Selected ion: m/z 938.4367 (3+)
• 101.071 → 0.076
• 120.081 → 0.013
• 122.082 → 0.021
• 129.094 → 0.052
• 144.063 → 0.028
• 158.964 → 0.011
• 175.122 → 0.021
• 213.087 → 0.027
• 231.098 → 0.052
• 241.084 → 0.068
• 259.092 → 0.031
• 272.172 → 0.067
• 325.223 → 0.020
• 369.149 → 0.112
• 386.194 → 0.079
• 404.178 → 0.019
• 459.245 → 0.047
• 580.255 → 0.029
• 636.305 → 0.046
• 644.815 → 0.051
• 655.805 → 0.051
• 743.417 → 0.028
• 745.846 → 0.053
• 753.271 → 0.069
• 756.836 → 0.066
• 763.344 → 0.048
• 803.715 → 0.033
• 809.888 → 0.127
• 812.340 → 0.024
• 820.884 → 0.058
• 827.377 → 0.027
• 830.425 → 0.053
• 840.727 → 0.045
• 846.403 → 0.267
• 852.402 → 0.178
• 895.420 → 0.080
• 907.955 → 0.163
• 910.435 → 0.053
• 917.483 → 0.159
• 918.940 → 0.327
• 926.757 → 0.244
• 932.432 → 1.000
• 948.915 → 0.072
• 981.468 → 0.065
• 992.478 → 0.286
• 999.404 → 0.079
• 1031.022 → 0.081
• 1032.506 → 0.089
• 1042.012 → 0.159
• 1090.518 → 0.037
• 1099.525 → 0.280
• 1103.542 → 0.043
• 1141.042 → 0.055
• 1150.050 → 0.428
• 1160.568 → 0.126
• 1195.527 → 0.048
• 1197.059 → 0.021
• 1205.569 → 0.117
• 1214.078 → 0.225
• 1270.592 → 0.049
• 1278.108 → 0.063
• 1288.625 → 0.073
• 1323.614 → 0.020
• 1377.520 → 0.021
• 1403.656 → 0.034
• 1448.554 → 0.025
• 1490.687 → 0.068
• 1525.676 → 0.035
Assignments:
101.07: imm(Q)
120.08: imm(F)
231.10: a2+
241.08: b2-H2O+
259.09: b2+
272.17: y2+
325.22: PVK internal
404.18: SSTQ internal
459.25: y8++
636.31: y12-NH3++
644.82: y12++
743.42: y6+
745.85: y14++
753.27: b6+
763.34: b13++
809.89: y15++
827.38: b14++
895.42: y24+++
907.96: y17++
917.48: y8+
932.43: prec-H2O+++
948.92: b17++
999.40: b8+
1031.02: y19++
1032.51: y9+
1090.52: y20-H2O++
1099.53: y20++
1103.54: y10+
1141.04: y21-H2O++
1150.05: y21++
1160.57: y11+
1195.53: b10+
1205.57: y22-NH3++
1214.08: y22++
1278.11: y23++
1288.63: y12+
1323.61: b11+
1403.66: y13+
1490.69: y14+
1525.68: b13+
Best candidate: EEQQTDVFPVKSDQGADSSTQKNPR plus a sodium ion in place of a proton (+21.982 Da), site not determined
Estimated probability: 90%
Observed mass: 2812.288 Da

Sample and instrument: The sample was prepared from Arabidopsis thaliana. The study uses GFP-trap immunoprecipitation followed by mass spectrometry to define the subunit composition of Arabidopsis SWI/SNF complexes built around the BRM ATPase. Baits include BRM-GFP, BRD1-GFP, BDH2-GFP and SWP73B-YFP, and BRM-GFP pull-downs are repeated in brd double and triple mutant backgrounds, with and without proteasome inhibition by MG132. Digestion: trypsin. MS instrument: Orbitrap Exploris 480.